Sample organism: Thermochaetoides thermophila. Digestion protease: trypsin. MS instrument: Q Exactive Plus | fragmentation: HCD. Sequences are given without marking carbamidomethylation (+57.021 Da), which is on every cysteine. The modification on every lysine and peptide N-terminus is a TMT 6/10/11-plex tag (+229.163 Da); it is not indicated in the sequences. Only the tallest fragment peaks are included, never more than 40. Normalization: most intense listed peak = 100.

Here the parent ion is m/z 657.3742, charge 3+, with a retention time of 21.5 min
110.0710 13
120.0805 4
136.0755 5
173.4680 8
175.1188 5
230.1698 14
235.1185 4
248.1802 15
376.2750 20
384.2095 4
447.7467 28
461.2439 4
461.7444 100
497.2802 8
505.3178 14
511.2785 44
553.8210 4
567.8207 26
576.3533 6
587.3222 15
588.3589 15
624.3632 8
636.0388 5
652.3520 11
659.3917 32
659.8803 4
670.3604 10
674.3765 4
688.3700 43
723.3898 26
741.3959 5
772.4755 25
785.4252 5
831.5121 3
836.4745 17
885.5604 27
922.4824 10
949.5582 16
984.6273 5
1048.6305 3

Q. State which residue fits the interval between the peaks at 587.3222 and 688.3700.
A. The spacing of 101.0478 matches threonine (T), whose residue mass is 101.0477.

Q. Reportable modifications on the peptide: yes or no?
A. Yes, the peptide has oxidation on M11.

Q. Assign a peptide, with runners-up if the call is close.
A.
1. IEDTPHVLLAM[+15.9949]EK - firm, 99%

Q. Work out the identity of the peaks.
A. y_1 = 376.2750 | y_2 = 505.3178 | y_3 = 652.3520 | y_4 = 723.3898 | y_5 = 836.4745 | y_6 = 949.5582 | y_7 = 1048.6305 | b_3 = 587.3222 | b_4 = 688.3700 | b_5 = 785.4252 | b_6 = 922.4824 | b_6++ = 461.7444 | b_7++ = 511.2785 | b_8++ = 567.8207 | b_9++ = 624.3632 | b_10++ = 659.8803 | y_3-CH4SO = 588.3589 | y_4-CH4SO = 659.3917 | y_5-CH4SO = 772.4755 | y_6-CH4SO = 885.5604 | y_7-CH4SO = 984.6273 | y_11-NH3++ = 741.3959 | b_4-H2O = 670.3604 | p-CH4SO+++ = 636.0388 | internal-PH = 235.1185 | H immonium = 110.0710 | whole tag = 230.1698

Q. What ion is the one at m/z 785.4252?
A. At m/z 785.4252 the ion is b_5, which denotes the first 5 residues (IEDTP), charge 1+.

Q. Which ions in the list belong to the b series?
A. b3, b4, b5, b6, b7, b8, b9 and b10.

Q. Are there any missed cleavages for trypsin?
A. No.

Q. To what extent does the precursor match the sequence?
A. m/z calculated: 657.3726. Resulting error: +2.4 ppm.